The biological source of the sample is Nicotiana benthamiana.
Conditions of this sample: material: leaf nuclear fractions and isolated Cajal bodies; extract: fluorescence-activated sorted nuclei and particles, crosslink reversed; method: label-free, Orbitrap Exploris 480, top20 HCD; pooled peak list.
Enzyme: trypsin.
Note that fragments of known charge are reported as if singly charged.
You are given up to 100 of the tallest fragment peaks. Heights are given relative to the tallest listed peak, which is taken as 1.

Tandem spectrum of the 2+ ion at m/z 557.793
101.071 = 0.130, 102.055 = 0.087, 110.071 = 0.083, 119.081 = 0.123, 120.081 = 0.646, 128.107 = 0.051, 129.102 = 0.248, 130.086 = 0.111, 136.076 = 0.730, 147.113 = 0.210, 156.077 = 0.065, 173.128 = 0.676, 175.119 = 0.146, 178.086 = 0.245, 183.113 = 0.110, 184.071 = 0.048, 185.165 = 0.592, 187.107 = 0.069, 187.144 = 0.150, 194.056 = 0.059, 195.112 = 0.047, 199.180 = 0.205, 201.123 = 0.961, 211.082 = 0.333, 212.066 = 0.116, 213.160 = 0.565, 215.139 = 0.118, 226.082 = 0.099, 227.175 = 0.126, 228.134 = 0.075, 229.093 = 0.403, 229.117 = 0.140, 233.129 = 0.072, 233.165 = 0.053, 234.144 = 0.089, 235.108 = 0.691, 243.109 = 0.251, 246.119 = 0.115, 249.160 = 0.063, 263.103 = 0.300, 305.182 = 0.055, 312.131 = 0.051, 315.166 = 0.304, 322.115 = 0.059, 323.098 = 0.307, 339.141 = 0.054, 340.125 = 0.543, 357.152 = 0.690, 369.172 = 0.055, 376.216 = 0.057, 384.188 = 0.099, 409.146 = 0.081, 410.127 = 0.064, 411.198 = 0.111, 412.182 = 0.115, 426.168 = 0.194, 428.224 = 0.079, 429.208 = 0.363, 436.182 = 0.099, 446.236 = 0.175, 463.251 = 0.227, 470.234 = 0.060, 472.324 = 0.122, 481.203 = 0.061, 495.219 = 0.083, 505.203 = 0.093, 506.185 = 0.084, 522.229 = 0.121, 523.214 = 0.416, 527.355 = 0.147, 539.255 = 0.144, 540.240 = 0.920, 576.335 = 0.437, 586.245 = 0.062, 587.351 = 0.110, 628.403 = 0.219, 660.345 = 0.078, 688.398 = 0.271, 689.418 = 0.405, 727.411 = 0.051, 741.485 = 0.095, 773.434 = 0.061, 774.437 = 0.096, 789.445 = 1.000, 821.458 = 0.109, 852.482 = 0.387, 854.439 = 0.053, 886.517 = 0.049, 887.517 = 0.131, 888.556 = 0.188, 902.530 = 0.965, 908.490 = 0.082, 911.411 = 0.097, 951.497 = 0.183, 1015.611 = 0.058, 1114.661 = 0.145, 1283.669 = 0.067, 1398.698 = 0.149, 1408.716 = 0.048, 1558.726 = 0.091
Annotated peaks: 120.081 -> imm. F, 129.102 -> y1-H2O+, 130.086 -> y1-NH3+, 136.076 -> imm. Y, 147.113 -> y1+, 234.144 -> y2+, 235.108 -> a2+, 263.103 -> b2+, 305.182 -> y3+, 376.216 -> y4+, 426.168 -> b3+, 463.251 -> y5+, 539.255 -> b4+, 576.335 -> y6+, 689.418 -> y7+, 852.482 -> y8+
Leading candidate: DFYLLSAASK
Certainty: firm
Mods: none | Share of listed intensity explained: 23% | Bond coverage: 8 of 9 | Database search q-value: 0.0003 | Observed mass: 1113.571 Da